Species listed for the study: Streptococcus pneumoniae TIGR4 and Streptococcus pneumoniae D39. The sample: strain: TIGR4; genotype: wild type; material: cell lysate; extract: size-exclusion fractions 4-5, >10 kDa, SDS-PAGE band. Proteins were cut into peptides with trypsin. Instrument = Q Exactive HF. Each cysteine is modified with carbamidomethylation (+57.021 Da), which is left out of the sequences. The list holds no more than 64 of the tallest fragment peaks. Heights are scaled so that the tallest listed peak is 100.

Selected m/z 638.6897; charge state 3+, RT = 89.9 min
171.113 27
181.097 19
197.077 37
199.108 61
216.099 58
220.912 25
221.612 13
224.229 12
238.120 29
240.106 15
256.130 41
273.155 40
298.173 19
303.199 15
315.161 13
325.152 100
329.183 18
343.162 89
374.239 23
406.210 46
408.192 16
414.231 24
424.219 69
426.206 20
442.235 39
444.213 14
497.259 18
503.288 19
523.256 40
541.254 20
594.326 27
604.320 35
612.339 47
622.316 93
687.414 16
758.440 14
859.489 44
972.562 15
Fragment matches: 216.099 b2 | 303.199 y3 | 329.183 b3 | 374.239 y4 | 503.288 y5 | 687.414 y7 | 758.440 y8 | 859.489 y9 | 972.562 y10
Suggested sequence: TNILGTENVLTAAIEAGVK, probability 60% / TNVLGTENILTAAIEAGVK, probability 35%
More than one peptide fits the precursor and some of the fragments.
Precursor neutral mass: 1913.047 Da